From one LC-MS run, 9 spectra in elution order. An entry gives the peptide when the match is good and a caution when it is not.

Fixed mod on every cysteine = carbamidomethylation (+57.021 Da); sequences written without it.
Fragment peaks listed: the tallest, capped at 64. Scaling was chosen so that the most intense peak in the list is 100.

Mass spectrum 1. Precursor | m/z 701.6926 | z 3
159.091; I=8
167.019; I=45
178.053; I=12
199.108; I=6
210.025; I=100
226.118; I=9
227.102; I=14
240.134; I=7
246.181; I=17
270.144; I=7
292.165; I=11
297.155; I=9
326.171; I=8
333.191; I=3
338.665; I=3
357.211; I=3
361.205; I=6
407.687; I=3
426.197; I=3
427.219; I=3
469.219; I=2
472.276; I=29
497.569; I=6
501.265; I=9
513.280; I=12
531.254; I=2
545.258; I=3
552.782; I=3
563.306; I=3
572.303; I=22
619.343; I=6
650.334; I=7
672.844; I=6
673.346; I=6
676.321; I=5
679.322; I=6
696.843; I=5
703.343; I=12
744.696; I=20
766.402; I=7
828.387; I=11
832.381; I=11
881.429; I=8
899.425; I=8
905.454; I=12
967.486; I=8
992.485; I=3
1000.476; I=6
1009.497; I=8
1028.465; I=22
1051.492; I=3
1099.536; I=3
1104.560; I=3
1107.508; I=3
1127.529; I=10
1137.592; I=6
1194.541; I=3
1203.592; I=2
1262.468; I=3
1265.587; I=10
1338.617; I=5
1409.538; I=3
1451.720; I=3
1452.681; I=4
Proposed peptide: YKSSLAGEQKQDFFPEVK picked at isotope +2
How sure: 0.99
Modifications: none | Share of listed intensity explained: 16% | Protein's organism: Salmo salar | Residues whose order the peaks leave open: Y1-K2, S3-A6, G7-Q9, Q11-F13, P15-E16, V17-K18
Assigned peaks:
mz,ion
246.18,y2
292.17,b2
357.21,y3-H2O
472.28,y4
619.34,y5
905.45,y16++
1009.50,y8
1137.59,y9
1203.59,b11-NH3
1451.72,y12

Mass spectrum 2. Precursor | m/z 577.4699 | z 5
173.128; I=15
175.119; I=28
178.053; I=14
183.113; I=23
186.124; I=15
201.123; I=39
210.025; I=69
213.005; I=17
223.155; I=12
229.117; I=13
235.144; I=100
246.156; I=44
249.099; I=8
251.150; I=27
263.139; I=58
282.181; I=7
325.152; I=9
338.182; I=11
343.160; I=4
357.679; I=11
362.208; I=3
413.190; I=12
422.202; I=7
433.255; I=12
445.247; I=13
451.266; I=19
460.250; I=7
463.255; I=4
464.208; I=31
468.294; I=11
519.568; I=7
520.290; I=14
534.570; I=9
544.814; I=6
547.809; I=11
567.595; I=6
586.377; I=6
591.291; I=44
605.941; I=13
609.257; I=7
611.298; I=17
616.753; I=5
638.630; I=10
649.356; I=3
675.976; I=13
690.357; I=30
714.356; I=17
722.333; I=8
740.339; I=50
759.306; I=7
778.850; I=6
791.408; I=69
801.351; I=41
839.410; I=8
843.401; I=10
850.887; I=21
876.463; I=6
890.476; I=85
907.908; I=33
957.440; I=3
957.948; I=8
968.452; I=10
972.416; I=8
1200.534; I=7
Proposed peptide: HLSLCEVEVNVGSRPDMDEHLSSDR picked at isotope +2
How sure: 0.99
Modifications: only the fixed ones | Share of listed intensity explained: 38% | Protein's organism: Salmo salar | Residues whose order the peaks leave open: H1-L2, G12-D18, H20-L21, S22-D24
Assigned peaks:
mz,ion
175.12,y1
223.16,a2
251.15,b2
325.15,int. EVN-H2O
338.18,b3
343.16,int. EVN
357.68,y6++
422.20,y7++
433.26,b4-H2O
451.27,b4
464.21,y4
534.57,y14+++
567.60,y15+++
591.29,b10++
611.30,b5
638.63,y17+++
714.36,y6
722.33,b6-H2O
740.34,b6
801.35,y14++
839.41,b7
843.40,y7
850.89,y15++
907.91,y16++
957.44,y17++
957.95,y17++ iso1
968.45,b8

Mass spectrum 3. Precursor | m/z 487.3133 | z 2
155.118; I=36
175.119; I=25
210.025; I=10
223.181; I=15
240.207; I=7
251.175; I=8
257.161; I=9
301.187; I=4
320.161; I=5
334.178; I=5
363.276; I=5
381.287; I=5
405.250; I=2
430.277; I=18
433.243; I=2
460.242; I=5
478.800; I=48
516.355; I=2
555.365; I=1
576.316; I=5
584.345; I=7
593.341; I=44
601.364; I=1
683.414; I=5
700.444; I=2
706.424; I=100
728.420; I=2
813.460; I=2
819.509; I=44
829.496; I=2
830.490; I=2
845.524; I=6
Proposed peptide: [Delta:H(2)C(2)]-KLLYGVVR
How sure: 0.90
Modifications: an acetaldehyde adduct on the N-terminus | Share of listed intensity explained: 88% | Residues whose order the peaks leave open: none
Assigned peaks:
mz,ion
155.12,b1
175.12,y1
240.21,a2
251.18,b2-NH3
257.16,y2-NH3
301.19,b5++
320.16,int. YGV
334.18,int. LYG
363.28,b3-H2O
381.29,b3
430.28,y4
433.24,int. LYGV
478.80,parent-NH3++
576.32,y5-NH3
584.35,b5-NH3
593.34,y5
683.41,b6-NH3
700.44,b6
706.42,y6
819.51,y7

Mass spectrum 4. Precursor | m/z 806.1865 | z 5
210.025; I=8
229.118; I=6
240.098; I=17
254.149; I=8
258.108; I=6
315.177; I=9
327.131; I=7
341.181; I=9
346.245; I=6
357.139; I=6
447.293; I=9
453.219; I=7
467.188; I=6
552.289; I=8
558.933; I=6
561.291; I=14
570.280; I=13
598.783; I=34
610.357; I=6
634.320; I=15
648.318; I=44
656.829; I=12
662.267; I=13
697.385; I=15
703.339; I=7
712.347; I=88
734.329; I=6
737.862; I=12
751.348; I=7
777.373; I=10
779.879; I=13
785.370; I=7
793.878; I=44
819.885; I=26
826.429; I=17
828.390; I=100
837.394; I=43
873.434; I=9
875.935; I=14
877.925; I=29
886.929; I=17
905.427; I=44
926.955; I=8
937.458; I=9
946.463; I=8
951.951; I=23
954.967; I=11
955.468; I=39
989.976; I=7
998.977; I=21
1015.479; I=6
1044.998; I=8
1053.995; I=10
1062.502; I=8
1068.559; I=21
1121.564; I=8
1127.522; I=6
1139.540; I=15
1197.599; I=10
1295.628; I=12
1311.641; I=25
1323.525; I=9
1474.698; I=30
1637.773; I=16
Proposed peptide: ASRPFSMQPHGVQYSVEQSGTLYYNELEESYTAKK picked at isotope +2
How sure: 0.98
Modifications: none | Share of listed intensity explained: 76% | Protein's organism: Salmo salar | Residues whose order the peaks leave open: A1-R3, P4-M7, P9-H10, G20-T21, A33-K35
Assigned peaks:
mz,ion
229.12,int. VE
240.10,int. EQ-H2O
258.11,int. EQ
315.18,b3
327.13,int. YY
346.25,y3
447.29,y4
453.22,b8++
570.28,b10++
598.78,b11++
610.36,y5
648.32,b12++
697.39,y6
703.34,b13-H2O++
712.35,b13++
737.86,y12++
777.37,b7
785.37,b14-NH3++
793.88,b14++
826.43,y7
828.39,b15-H2O++
837.39,b15++
875.94,y14++
877.93,b16-H2O++
886.93,b16++
905.43,b8
937.46,y8-H2O
954.97,y16++
955.47,y8
989.98,y17-NH3++
1015.48,b18++
1054.00,y18-NH3++
1062.50,y18++
1068.56,y9
1139.54,b10
1197.60,y10
1295.63,b12
1311.64,y11
1474.70,y12
1637.77,y13

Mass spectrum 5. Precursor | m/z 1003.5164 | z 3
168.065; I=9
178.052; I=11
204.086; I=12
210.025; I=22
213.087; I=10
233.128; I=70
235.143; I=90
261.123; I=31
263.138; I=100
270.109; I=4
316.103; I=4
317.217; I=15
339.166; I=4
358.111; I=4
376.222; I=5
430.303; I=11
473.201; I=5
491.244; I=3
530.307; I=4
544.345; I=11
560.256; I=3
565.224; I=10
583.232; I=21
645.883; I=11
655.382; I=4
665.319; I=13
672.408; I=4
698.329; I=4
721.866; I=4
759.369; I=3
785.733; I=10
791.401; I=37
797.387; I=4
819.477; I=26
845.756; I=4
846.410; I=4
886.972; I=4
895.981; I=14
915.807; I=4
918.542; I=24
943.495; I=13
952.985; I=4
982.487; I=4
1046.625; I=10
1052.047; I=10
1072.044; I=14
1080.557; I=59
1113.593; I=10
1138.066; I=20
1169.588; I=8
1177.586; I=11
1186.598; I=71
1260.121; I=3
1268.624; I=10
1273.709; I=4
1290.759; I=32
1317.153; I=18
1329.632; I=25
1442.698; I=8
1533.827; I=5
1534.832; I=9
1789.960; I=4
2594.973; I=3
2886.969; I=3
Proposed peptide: YVIPYPDGPTDQQNEPFKVFQNLGLK picked at isotope +1
How sure: 0.99
Modifications: none | Share of listed intensity explained: 70% | Protein's organism: Salmo salar | Residues whose order the peaks leave open: Y1-V2, P4-Y5, P9-T10, N14-E15, P16-F17, G24-K26
Assigned peaks:
mz,ion
213.09,int. PD
233.13,int. PY-CO
235.14,a2
261.12,int. PY
263.14,b2
270.11,int. PDG
317.22,y3
376.22,b3
430.30,y4
473.20,int. PYPD
544.35,y5
583.23,int. PDGPTD
645.88,y11++
655.38,y6-NH3
672.41,y6
819.48,y7
886.97,y15-NH3++
918.54,y8
952.99,y16++
1046.63,y9
1052.05,y18++
1072.04,y19-NH3++
1080.56,y19++
1138.07,y20++
1177.59,y21-H2O++
1186.60,y21++
1290.76,y11
1533.83,y13
1534.83,y13 iso1
1789.96,y15

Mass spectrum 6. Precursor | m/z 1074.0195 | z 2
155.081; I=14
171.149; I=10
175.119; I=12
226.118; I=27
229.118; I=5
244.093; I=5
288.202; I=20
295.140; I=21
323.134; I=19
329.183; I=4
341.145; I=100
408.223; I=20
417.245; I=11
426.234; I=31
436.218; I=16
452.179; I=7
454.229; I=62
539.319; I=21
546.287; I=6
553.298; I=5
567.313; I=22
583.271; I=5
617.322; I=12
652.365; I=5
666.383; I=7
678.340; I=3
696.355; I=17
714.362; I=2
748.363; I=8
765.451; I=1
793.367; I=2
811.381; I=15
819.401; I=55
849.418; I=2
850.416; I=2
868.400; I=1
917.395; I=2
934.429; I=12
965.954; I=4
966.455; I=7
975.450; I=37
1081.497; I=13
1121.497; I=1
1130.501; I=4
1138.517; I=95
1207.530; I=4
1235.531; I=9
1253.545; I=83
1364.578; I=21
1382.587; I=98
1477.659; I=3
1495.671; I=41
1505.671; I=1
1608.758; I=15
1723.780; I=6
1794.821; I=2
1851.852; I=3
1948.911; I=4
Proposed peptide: VVPGADLIEN[Deamidated]GFDAMAEELR
How sure: 0.99
Modifications: deamidation on N10 | Share of listed intensity explained: 75% | Protein's organism: Salmo salar | Residues whose order the peaks leave open: V1-P3
Assigned peaks:
mz,ion
155.08,int. PG
171.15,a2
175.12,y1
226.12,int. PGA
229.12,int. DL
244.09,int. GAD
288.20,y2
341.15,int. PGAD
417.25,y3
454.23,int. PGADL
546.29,y4
567.31,int. PGADLI
617.32,y5
652.37,b7
748.36,y6
765.45,b8
819.40,y7
917.40,y8-NH3
934.43,y8
1081.50,y9
1121.50,y10-NH3
1138.52,y10
1235.53,y11-H2O
1253.55,y11
1364.58,y12-H2O
1382.59,y12
1477.66,y13-H2O
1495.67,y13
1608.76,y14
1723.78,y15
1794.82,y16
1851.85,y17

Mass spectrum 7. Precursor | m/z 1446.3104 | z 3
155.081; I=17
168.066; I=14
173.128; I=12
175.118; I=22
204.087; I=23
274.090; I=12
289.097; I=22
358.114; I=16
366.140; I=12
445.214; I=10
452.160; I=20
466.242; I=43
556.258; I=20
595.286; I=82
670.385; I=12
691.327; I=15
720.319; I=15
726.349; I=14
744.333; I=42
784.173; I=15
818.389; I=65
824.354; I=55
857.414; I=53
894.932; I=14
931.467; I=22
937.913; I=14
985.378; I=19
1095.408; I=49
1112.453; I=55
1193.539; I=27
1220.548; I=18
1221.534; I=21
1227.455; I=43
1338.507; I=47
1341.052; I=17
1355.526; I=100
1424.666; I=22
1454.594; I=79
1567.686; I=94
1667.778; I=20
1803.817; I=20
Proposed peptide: TVGEGHYITFDGFQYSFPGLCQ[Deamidated]YVLVQDQCGGDEGSFR picked at isotope +2
How sure: 0.50
Other possibilities: TVGEGHYITFDGFQYSFPGLCQYVLVQDQCGGDEGSFR picked at isotope +3 (0.30); TVGEGHYITFDGFQ[Deamidated]YSFPGLCQYVLVQDQCGGDEGSFR picked at isotope +2 (0.10)
Protein's organism: Salmo salar
Assigned peaks (first sequence):
mz,ion
155.08,int. PG
173.13,a2
175.12,y1
289.10,int. QC
466.24,y4
595.29,y5
744.33,b7
824.35,y8
857.41,b8
1095.41,y10-NH3
1112.45,y10
1193.54,y21++
1220.55,b11
1227.46,y11
1338.51,y12-NH3
1355.53,y12
1424.67,b13
1454.59,y13
1567.69,y14
1667.78,b29-NH3++

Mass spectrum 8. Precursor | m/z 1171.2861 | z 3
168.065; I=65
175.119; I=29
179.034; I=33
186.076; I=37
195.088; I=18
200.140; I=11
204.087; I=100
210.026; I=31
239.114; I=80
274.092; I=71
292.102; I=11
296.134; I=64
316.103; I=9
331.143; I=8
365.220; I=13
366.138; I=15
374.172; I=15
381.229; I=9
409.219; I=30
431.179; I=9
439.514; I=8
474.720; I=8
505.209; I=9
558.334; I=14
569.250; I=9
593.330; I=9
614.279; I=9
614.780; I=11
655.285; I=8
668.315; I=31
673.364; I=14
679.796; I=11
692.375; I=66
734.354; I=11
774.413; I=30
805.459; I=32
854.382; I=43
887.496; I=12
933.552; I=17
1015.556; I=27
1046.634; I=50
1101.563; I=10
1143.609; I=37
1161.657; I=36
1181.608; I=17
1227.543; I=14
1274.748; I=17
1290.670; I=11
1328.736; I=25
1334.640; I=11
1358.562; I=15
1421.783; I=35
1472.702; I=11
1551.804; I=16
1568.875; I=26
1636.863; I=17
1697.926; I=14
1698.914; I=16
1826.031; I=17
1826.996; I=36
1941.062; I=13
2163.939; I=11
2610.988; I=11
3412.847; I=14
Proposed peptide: THGICVADPFEMIVLKEFFIDLKLPYSAVR picked at isotope +3
How sure: 0.99
Modifications: only the fixed ones | Share of listed intensity explained: 43% | Residues whose order the peaks leave open: T1-H2, A7-D8, P9-E11, I13-L15, P25-V29
Assigned peaks:
mz,ion
175.12,y1
195.09,int. HG
239.11,b2
296.13,b3
331.14,int. GIC
374.17,int. PFE
409.22,b4
505.21,int. PFEM
569.25,b5
614.28,b11++
614.78,b11++ iso1
668.32,b6
679.80,b12++
692.38,y6
805.46,y7
854.38,b8
933.55,y8
1046.63,y9
1161.66,y10
1227.54,b11
1274.75,y11
1568.88,y13
1697.93,y14
1826.03,y15

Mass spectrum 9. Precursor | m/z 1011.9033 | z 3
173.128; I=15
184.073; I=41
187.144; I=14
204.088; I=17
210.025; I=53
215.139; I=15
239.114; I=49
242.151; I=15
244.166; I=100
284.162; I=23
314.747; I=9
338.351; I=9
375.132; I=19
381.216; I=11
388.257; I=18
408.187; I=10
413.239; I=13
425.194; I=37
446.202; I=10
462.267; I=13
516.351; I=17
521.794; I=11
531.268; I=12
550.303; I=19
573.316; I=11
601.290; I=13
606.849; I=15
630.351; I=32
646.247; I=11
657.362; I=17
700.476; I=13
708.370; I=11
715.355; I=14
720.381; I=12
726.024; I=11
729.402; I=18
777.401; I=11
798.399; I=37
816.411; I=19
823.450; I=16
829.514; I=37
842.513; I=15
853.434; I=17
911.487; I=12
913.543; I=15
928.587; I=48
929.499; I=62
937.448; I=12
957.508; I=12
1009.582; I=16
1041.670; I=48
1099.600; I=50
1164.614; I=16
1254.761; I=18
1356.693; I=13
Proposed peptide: LPGTSTSATLIGLTSGASYNVIVEALKGALK picked at isotope +1
How sure: 0.70
Other possibilities: PLGTSTSATLIGLTSGASYNVIVEALKGALK picked at isotope +1 (0.20)
Assigned peaks (first sequence):
mz,ion
242.15,int. GAL
388.26,y4
413.24,int. IVEA
516.35,y5
700.48,y7
715.36,b8
798.40,b9-H2O
816.41,b9
829.51,y8
911.49,b10-H2O
928.59,y9
929.50,b10
1041.67,y10
1099.60,b12

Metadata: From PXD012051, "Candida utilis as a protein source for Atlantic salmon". The biological material was derived from Salmo salar. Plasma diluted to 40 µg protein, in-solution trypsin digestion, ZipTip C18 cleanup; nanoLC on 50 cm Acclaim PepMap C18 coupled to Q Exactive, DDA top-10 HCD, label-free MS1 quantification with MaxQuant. Recorded for this sample: material: blood plasma. Digest: trypsin. The experiment used Q Exactive as its mass spectrometer.